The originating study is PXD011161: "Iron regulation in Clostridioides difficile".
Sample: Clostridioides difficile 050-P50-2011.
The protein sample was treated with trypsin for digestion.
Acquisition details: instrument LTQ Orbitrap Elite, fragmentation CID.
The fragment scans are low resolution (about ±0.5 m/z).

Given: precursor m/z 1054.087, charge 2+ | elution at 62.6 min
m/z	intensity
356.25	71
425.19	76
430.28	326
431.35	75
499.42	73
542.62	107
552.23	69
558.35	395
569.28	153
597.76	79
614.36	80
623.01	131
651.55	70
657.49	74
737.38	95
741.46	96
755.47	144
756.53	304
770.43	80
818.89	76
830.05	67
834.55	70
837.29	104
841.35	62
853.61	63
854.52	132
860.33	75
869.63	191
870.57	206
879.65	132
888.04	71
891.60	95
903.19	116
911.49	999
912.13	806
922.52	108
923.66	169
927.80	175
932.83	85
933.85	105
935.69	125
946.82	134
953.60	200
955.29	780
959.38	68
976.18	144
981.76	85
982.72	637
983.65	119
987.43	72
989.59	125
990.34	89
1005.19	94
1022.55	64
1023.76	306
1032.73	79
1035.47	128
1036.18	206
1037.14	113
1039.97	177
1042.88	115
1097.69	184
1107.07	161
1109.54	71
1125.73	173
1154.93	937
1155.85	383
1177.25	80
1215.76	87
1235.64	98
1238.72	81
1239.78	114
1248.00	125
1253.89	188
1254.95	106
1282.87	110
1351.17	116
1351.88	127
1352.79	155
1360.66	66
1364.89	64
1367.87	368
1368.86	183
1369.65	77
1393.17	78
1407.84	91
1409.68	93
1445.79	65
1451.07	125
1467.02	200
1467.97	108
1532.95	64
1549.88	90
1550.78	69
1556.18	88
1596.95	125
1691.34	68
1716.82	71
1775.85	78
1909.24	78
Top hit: VVSPEEVNVGDIIVVKPGEK 99%
Modified residues: none | Elemental formula: C94H159N23O31 | Backbone bonds with an ion: 14 of 19 | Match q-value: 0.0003 | Stretches of unproven order: P4-E6, G18-K20
Peak assignments: 430.28 = y4+, 558.35 = y5+, 657.49 = y6+, 756.53 = y7+, 869.63 = y8+, 982.72 = y9+, 1097.69 = y10+, 1154.93 = y11+, 1253.89 = y12+, 1367.87 = y13+, 1467.02 = y14+, 911.49 = y17++, 1909.24 = y18+, 955.29 = y18++, 854.52 = b8+, 953.60 = b9+, 1125.73 = b11+, 1238.72 = b12+, 1351.88 = b13+, 1549.88 = b15+, 888.04 = b17++, 935.69 = b9-H2O+, 1532.95 = b15-NH3+, 431.35 = y4+ iso1, 983.65 = y9+ iso1, 1155.85 = y11+ iso1, 1254.95 = y12+ iso1, 1368.86 = y13+ iso1, 1467.97 = y14+ iso1, 1550.78 = b15+ iso1